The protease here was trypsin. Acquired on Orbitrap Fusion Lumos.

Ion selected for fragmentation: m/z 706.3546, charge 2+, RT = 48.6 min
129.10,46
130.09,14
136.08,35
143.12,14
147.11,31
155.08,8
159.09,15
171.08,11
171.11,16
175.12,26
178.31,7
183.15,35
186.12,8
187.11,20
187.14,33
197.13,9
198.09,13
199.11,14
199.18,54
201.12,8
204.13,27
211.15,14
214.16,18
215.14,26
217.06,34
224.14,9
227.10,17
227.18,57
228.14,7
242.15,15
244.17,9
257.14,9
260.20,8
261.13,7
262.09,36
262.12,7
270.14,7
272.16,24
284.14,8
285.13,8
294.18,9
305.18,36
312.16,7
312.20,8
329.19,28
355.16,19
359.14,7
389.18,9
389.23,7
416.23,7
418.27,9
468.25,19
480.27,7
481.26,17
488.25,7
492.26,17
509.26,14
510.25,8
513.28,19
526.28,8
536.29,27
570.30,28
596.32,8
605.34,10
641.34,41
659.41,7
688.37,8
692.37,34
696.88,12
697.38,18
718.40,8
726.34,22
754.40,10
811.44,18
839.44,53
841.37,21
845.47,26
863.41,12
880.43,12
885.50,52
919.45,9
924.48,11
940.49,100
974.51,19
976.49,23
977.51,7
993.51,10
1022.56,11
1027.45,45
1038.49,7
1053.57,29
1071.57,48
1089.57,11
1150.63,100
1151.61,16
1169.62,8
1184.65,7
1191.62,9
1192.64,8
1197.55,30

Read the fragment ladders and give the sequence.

The neutral mass of the precursor (m/z 706.3546, 2+) is 1410.695 Da.

y-ion ladder, read starting at the C-terminus, from H2O plus a proton (19.018):
y1 175.12: +156.10 = R
y3 329.19: +154.07 = tentatively G + P, order unknown
y4 492.26: +163.07 = Y
y5 605.34: +113.08 = L/I
y6 692.37: +87.03 = S
y7 839.44: +147.07 = F
y8 940.49: +101.05 = T
y9 1053.57: +113.08 = L/I
y10 1150.63: +97.06 = P
Difference between MH+ and the last y ion: 261.07 = tentatively M(+15.99) + N, order unknown

b ladder from the N-terminus, baseline proton = 1.007:
b2 262.09: +261.08 = tentatively M(+15.99) + N, order unknown
b3 359.14: +97.05 = P

Sequence with mass gaps: (261.08 Da)PLTFSLY(154.07 Da)R. Mass does not tell L from I, so L stands for either.

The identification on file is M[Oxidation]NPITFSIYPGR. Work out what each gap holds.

Gap 261.08 -> M[Oxidation]N (261.078)
Gap 154.07 -> PG (154.074)
Its calculated mass is 1410.697 Da, and the precursor gives 1410.695.

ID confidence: 0.99
Identified fragments:
immonium Y 136.08
y1 175.12
b2-CH4SO 198.09
b2 262.09
y3 329.19
b3 359.14
y4 492.26
y5 605.34
y6 692.37
y7 839.44
y8 940.49
y9 1053.57
y10 1150.63
Looks chimeric with: QLFHPEQLITGK (2+), giving y1 147.11, y2 204.13, b2 242.15, y3 305.18, y4 418.27, b4 526.28, y6 659.41, b7 880.43, y8 885.50, b8 993.51, y9 1022.56